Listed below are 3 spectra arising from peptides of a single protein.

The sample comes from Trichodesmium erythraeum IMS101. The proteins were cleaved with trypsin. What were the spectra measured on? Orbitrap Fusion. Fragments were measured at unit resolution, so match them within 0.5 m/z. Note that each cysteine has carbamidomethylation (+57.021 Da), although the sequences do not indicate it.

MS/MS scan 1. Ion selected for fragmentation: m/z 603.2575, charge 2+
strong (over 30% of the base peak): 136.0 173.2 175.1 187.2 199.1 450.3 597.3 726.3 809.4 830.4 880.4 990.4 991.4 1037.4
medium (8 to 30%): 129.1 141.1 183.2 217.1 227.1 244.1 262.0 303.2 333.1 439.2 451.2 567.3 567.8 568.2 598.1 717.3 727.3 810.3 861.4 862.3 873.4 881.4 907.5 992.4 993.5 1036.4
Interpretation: M(ox)NAM(ox)EFFQR - 99%
Fragment annotation:
175.1 → y1
303.2 → y2
450.3 → y3
597.3 → y4
726.3 → y5
873.4 → y6
262.0 → b2
333.1 → b3
244.1 → b2-18
598.1 → y4 13C
727.3 → y5 13C

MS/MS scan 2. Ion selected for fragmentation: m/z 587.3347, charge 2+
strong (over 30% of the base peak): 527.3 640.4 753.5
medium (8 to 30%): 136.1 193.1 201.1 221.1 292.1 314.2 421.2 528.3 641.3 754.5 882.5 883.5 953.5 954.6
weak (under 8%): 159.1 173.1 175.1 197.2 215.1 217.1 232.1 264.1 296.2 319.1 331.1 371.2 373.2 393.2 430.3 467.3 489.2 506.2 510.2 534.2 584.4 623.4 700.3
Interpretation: GYAEIIPVVGR - 99%
Fragment annotation:
175.1 → y1
232.1 → y2
331.1 → y3
430.3 → y4
527.3 → y5
640.4 → y6
753.5 → y7
882.5 → y8
953.5 → y9
221.1 → b2
292.1 → b3
421.2 → b4
534.2 → b5
215.1 → y2-17
314.2 → y3-17
510.2 → y5-17
623.4 → y6-17
193.1 → a2
393.2 → a4
506.2 → a5
136.1 → immonium Y
528.3 → y5 13C
641.3 → y6 13C
754.5 → y7 13C
883.5 → y8 13C
954.6 → y9 13C

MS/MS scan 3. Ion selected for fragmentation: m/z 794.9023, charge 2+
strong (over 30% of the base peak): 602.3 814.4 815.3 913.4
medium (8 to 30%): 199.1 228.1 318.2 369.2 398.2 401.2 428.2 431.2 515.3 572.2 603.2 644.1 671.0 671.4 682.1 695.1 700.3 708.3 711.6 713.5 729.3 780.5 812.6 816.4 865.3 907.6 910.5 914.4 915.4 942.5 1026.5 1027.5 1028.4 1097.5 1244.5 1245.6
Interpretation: GSTVFAIVPDSENPR - 99%
Fragment annotation:
515.3 → y4
602.3 → y5
814.4 → y7
913.4 → y8
1026.5 → y9
1097.5 → y10
1244.5 → y11
369.2 → y3-17
700.3 → y6-17
228.1 → b3-18
603.2 → y5 13C
815.3 → y7 13C
914.4 → y8 13C
1027.5 → y9 13C
1245.6 → y11 13C

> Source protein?
Chromophore lyase CpcS/CpeS 2 (cpcS2, Q10XT3).

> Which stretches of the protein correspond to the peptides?
MNAMEFFQR (1-9), GSTVFAIVPDSENPR (84-98), GYAEIIPVVGR (107-117).

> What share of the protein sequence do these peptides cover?
The peptides include 35 of the 196 residues of the protein (18%).